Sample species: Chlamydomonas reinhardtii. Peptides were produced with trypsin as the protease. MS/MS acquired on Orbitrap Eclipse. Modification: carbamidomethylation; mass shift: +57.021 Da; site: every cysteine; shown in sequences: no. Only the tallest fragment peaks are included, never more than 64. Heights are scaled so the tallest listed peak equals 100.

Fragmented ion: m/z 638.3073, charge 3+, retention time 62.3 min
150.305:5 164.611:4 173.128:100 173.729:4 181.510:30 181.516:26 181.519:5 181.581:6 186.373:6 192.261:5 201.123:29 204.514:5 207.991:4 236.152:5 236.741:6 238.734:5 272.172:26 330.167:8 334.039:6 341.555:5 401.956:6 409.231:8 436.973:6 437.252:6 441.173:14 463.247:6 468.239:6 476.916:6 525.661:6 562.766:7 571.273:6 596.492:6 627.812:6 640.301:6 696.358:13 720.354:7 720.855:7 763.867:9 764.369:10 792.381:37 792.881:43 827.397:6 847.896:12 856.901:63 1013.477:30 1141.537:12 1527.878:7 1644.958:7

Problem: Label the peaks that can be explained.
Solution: 173.13 is a2; 201.12 is b2; 272.17 is y2; 330.17 is b3; 409.23 is y3; 571.27 is y8^2+; 627.81 is y9^2+; 696.36 is y5; 720.35 is y12^2+; 720.86 is y12^2+ isotope; 763.87 is y13^2+; 764.37 is y13^2+ isotope; 792.38 is y14^2+; 792.88 is y14^2+ isotope; 827.40 is y6; 847.90 is y15-18^2+; 856.90 is y15^2+; 1013.48 is y7; 1141.54 is y8

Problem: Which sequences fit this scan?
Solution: SLEGSGGALQWMTWHPR
Est. probability: 99%

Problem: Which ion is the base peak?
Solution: The peak at m/z 173.128 is a2: the first 2 residues (SL), charge 1+, minus CO.